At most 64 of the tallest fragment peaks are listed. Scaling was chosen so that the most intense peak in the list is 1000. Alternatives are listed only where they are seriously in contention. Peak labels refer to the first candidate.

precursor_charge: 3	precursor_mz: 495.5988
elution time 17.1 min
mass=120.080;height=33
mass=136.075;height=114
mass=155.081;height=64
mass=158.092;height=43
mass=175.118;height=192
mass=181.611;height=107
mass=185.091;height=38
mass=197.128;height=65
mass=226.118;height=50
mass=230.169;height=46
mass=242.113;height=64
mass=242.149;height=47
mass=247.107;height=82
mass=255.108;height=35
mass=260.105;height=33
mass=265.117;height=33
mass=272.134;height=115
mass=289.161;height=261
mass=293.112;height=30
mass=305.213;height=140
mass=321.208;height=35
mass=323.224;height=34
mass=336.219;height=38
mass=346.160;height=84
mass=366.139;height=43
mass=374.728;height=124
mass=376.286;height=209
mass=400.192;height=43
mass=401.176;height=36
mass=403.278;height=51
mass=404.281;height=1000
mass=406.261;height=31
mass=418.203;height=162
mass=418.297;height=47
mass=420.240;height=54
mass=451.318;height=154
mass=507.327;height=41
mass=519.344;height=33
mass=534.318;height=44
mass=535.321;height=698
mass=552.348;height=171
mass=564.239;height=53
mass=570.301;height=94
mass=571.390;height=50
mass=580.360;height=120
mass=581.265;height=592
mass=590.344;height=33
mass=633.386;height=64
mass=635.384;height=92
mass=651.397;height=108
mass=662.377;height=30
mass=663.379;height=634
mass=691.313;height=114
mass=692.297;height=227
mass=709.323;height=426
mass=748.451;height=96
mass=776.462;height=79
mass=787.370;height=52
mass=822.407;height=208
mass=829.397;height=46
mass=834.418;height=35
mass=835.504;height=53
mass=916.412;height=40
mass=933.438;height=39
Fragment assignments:
- y1+ +R, 175.118
- y2+ +N, 289.161
- y3+ +E, 418.203
- y4+ +Y, 581.265
- y5+ +Q, 709.323
- y6+ +L, 822.407
- b1+ +[TMTpro]-V, 404.281
- b2+ +M, 535.321
- b3+ +Q, 663.379
- b4+ +L, 776.462
- y1-NH3+, 158.092
- y2-NH3+, 272.134
- y3-H2O+, 400.192
- y3-NH3+, 401.176
- y4-NH3+, 564.239
- y5-H2O+, 691.313
- y5-NH3+, 692.297
- y5-H2O++, 346.160
- y7-NH3+, 933.438
- a1+, 376.286
- a2+, 507.327
- a3+, 635.384
- internal QL, 242.149
- internal MQ, 260.105
- internal YE-CO, 265.117
- internal YE, 293.112
- Y immonium, 136.075
- intact tag, 305.213
First choice: [TMTpro]-VMQLQYENR [0.99]
Modifications: a TMTpro tag on the N-terminus; Calculated monoisotopic mass: 1483.7778 Da; Mass error: -2.2 ppm; Backbone bonds with an ion: 8 of 8; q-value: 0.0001; Protein: Microtubule cross-linking factor 3 (MTCL3, Q5TF21); Taxon: Homo sapiens; Measured neutral mass: 1483.775 Da; Stretches of unproven order: none

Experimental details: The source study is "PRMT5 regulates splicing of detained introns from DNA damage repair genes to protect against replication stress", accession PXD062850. The sample was prepared from Homo sapiens. Experimental condition: material: Merkel cell carcinoma cells. Digest: trypsin. Instrument: Orbitrap Eclipse; fragmentation: HCD.